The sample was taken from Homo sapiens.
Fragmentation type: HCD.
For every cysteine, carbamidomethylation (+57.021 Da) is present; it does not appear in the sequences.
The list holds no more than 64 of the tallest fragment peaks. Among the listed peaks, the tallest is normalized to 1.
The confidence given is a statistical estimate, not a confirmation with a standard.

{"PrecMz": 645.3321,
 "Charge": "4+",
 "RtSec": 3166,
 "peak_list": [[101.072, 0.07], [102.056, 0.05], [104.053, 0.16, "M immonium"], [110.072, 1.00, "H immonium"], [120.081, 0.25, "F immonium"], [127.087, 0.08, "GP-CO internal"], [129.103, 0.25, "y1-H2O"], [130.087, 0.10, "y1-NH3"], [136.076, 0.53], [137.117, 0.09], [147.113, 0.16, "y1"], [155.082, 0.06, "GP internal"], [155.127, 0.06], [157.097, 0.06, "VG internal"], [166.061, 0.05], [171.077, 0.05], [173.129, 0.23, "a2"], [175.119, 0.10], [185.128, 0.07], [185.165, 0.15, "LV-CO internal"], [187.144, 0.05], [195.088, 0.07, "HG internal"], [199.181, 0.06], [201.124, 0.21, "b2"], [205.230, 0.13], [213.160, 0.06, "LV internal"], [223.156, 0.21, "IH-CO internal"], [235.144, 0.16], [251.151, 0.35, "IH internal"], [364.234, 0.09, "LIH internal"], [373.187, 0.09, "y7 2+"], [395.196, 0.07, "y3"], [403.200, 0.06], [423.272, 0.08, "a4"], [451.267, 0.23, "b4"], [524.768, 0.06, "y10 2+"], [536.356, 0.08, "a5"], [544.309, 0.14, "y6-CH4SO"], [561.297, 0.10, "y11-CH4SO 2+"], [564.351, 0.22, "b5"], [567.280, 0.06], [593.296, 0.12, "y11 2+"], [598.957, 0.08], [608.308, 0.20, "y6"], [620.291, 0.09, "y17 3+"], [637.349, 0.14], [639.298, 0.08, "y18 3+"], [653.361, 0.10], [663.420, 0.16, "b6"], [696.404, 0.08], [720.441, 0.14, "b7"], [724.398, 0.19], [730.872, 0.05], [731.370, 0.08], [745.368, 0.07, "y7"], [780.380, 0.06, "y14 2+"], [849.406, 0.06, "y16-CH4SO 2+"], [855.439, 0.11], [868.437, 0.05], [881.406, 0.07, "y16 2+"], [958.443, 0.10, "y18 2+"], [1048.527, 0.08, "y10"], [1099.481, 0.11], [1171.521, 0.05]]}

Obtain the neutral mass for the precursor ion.
It comes to 2577.299 Da, via (m/z − 1.00728) × 4.

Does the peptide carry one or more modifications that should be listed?
Yes, the peptide has oxidation on M23.

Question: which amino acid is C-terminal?
Lysine, written K.

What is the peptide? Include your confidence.
SLIHLVGPSDCTLHGFVHGGVTM[+15.9949]K
Reliability: firm
Other possibilities: nothing close

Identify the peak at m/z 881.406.
The ion observed at m/z 881.406 is y16 2+. It represents the last 16 residues (SDCTLHGFVHGGVTMK), charge 2+.

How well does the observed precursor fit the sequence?
That is an error of +6.2 ppm, since the calculated m/z is 645.3281.